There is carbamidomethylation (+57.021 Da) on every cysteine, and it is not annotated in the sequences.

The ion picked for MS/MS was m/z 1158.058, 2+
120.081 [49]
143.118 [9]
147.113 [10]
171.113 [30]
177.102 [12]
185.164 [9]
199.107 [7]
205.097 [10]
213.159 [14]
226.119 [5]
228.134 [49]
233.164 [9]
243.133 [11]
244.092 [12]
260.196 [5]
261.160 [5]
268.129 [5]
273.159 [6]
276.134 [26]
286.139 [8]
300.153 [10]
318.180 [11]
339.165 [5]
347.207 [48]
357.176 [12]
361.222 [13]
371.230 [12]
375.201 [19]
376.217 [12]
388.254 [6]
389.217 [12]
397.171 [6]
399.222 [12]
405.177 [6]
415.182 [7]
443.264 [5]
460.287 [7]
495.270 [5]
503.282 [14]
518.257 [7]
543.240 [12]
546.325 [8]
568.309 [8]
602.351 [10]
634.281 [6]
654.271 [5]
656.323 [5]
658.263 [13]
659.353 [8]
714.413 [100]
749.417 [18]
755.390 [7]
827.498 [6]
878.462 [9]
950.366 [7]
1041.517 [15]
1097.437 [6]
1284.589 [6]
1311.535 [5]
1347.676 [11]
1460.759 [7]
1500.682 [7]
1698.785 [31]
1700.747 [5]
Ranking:
  VAGFIEPTSEQDYEFVDQIK	almost certain, 99%
Mods: none
Elemental formula: C105H155N23O36
Calculated monoisotopic mass: 2314.1005 Da
Matched intensity: 53%
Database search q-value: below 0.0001
From protein: Elongation factor G (fusA, A0AA87NRK8)
Residues: 506-525
Neutral mass: 2314.101 Da
Stretches of unproven order: V1-A2, I5-E6, P7-T8, S9-D12
Labelled peaks:
- Imm-F, 120.081
- b3, 228.134
- a4, 347.207
- y14, 1698.785
- b2, 171.113
- int AGF, 276.134
- b4, 375.201
- y6, 749.417
- y8, 1041.517
- y4, 503.282
- int PTSEQD, 658.263
- y3-NH3, 371.230
- int AGFI, 389.217
- int PTSEQ, 543.240
- int DQI, 357.176
- int GFI, 318.180
- y1, 147.113
- y5, 602.351
- a2, 143.118
- y7, 878.462
- int PTS, 286.139
- y12, 1500.682
- int EPTS, 415.182
- y3, 388.254
- int PTS-H2O, 268.129
- y2, 260.196
Looks chimeric with: VLADVEGAVINGNYAIPAGLSAAK (2+, m/z 1157.12): b2 213.159, y4 376.217, b4 399.222, y6 546.325, y8 714.413, b8 755.390, y9 827.498

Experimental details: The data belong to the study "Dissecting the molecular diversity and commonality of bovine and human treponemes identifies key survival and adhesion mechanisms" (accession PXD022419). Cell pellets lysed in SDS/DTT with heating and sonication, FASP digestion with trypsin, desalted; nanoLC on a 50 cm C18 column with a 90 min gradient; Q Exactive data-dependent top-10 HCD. Recorded for this sample: material: cell pellet. Proteolysis was carried out with trypsin. Note that the instrument was Q Exactive.